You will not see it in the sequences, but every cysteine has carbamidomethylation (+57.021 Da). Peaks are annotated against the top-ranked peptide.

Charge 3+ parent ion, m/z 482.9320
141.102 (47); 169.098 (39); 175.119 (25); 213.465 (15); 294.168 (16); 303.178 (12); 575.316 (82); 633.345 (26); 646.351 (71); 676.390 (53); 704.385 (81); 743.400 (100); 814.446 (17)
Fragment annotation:
ion	m/z
AP-CO internal	141.102
AP internal	169.098
y1	175.119
b2	294.168
y5	575.316
b5	633.345
y6	646.351
a6	676.390
b6	704.385
y7	743.400
y8	814.446
Best candidate: HREPLAPASEIAR
Confidence in the match: high, 99%
Runners-up: none in contention
Mods: none; Molecular formula: C62H103N21O19; Mass error: +0.2 ppm; Share of listed intensity explained: 95%; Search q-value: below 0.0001; Protein: phosphoenolpyruvate--glycerone phosphotransferase (dhaK, A0AAJ6AQX5); Position in protein: 224-236; Measured neutral mass: 1445.774 Da; Order taken from the database: H1-R2, E3-L5, S9-A12

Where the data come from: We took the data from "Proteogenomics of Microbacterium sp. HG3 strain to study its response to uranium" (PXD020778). Species of origin: Microbacterium sp. Sample details: strain: HG3. The sample was digested using trypsin. The instrument in this experiment was Q Exactive HF.